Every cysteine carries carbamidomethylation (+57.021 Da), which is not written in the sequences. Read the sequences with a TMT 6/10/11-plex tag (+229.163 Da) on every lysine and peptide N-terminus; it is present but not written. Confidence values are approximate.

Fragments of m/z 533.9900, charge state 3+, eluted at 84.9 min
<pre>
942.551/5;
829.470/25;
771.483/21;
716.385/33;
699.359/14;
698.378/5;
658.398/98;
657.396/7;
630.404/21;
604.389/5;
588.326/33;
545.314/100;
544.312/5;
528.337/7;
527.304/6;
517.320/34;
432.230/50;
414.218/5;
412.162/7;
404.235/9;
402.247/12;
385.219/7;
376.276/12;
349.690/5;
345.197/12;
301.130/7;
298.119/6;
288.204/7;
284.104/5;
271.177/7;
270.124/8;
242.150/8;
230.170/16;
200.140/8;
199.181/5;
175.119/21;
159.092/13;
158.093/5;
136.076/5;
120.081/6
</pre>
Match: DSLLIIQWNIR (99%)
Molecular formula: C71[13C]4H123N18[15N]O19 | Monoisotopic mass: 1598.9347 Da | Taxon: Mus musculus | Residues whose order the peaks leave open: none
What each peak is:
<pre>
942.551/5 = y7;
829.470/25 = y6;
771.483/21 = b5;
716.385/33 = y5;
699.359/14 = y5-NH3;
698.378/5 = n/a;
658.398/98 = b4;
657.396/7 = n/a;
630.404/21 = a4;
604.389/5 = n/a;
588.326/33 = y4;
545.314/100 = b3;
544.312/5 = n/a;
528.337/7 = n/a;
527.304/6 = b3-H2O;
517.320/34 = a3;
432.230/50 = b2;
414.218/5 = b2-H2O;
412.162/7 = n/a;
404.235/9 = a2;
402.247/12 = y3;
385.219/7 = y3-NH3;
376.276/12 = n/a;
349.690/5 = n/a;
345.197/12 = b1;
301.130/7 = int WN;
298.119/6 = n/a;
288.204/7 = y2;
284.104/5 = n/a;
271.177/7 = y2-NH3;
270.124/8 = n/a;
242.150/8 = int IQ;
230.170/16 = tag ion;
200.140/8 = n/a;
199.181/5 = n/a;
175.119/21 = y1;
159.092/13 = imm W;
158.093/5 = y1-NH3;
136.076/5 = n/a;
120.081/6 = n/a
</pre>

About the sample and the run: The biological source of the sample is Mus musculus. Sample details: material: skeletal muscle. Enzyme: trypsin. Note that the instrument was Q Exactive HF.